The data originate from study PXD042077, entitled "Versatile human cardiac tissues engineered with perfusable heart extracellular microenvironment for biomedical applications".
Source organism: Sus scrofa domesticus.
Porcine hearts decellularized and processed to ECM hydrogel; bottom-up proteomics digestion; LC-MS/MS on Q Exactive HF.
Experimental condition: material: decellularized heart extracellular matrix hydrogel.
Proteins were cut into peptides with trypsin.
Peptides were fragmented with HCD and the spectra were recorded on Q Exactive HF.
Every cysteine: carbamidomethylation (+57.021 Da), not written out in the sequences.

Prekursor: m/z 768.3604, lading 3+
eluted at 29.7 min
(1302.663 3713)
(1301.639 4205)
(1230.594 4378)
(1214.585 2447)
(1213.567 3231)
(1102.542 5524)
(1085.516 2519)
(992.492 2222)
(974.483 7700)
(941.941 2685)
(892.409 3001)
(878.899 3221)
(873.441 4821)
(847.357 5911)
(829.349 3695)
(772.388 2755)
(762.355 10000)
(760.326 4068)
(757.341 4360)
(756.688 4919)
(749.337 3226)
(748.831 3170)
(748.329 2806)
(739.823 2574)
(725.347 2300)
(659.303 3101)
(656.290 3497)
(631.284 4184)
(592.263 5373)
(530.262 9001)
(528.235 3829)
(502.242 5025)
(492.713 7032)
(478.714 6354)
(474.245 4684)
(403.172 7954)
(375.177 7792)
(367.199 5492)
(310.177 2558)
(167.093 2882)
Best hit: EPGHVEESHAQQTTLEYGYK (near certain, 99%)
PTMs: none
Chemical formula: C100H147N27O36
Calculated monoisotopic mass: 2302.0502 Da
Intensity explained: 72%
Bonds covered: 13 of 19
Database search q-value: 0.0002
Observed mass: 2302.059 Da
Residues whose order the peaks leave open: P2-H4, E6-H9, Y19-K20
Peaks accounted for: 310.177: y2, 367.199: y3, 530.262: y4, 659.303: y5, 772.388: y6, 873.441: y7, 974.483: y8, 1102.542: y9, 1230.594: y10, 1301.639: y11, 892.409: y15^2, 941.941: y16^2, 725.347: y19^3, 1085.516: y9-17, 1213.567: y10-17, 403.172: b4-18, 502.242: b5-18, 631.284: b6-18, 760.326: b7-18, 847.357: b8-18, 492.713: b9-18^2, 528.235: b10-18^2, 592.263: b11-18^2, 656.290: b12-18^2, 757.341: b14-18^2, 878.899: b16-17^2, 762.355: precursor-18^3